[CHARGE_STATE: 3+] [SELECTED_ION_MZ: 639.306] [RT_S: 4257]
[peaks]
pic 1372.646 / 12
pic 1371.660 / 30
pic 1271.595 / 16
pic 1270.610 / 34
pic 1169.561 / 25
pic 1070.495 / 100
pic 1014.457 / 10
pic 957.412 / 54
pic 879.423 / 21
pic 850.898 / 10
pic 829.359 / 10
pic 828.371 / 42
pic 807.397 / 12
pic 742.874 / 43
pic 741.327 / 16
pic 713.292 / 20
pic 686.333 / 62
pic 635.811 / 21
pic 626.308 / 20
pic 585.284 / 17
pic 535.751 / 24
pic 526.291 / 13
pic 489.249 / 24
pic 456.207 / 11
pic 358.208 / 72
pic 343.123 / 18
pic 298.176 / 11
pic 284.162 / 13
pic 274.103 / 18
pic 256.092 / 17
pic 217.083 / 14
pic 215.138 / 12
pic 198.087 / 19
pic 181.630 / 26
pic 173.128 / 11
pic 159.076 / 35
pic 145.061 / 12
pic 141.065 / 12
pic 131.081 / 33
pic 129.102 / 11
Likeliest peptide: ASGSELTTVLESDHMPNK
Chance of being right: 99%
Could also be: none close
Modified residues: none | Elemental formula: C79H130N22O31S | Monoisotopic mass: 1914.8993 Da | Matched intensity: 80% | Cleavages seen: 13 of 17 | Measured neutral mass: 1914.896 Da | Order not fixed by the main ion series: A1-S2, G3-S4, S12-D13, N17-K18
Peak labels: 129.102 is y1-H2O, 131.081 is y2^2, 141.065 is b2-H2O, 145.061 is internal SG, 159.076 is b2, 198.087 is b3-H2O, 215.138 is internal LT, 217.083 is internal SE, 256.092 is internal GSE-H2O, 274.103 is internal GSE, 358.208 is y3, 489.249 is y4, 535.751 is y9^2, 585.284 is y10^2, 626.308 is y5, 635.811 is y11^2, 686.333 is y12^2, 742.874 is y13^2, 807.397 is y14^2, 828.371 is y7, 879.423 is y16^2, 957.412 is y8, 1070.495 is y9, 1169.561 is y10, 1270.610 is y11, 1371.660 is y12

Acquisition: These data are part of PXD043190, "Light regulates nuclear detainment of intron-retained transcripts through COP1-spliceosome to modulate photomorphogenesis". The material is from Arabidopsis thaliana. The sample: genotype: DCS2 overexpression (YFP tag); treatment: immunoprecipitation bait DCS2 (YFP tag). The protein sample was treated with trypsin for digestion. MS2 spectra: HCD, acquired on Orbitrap Fusion.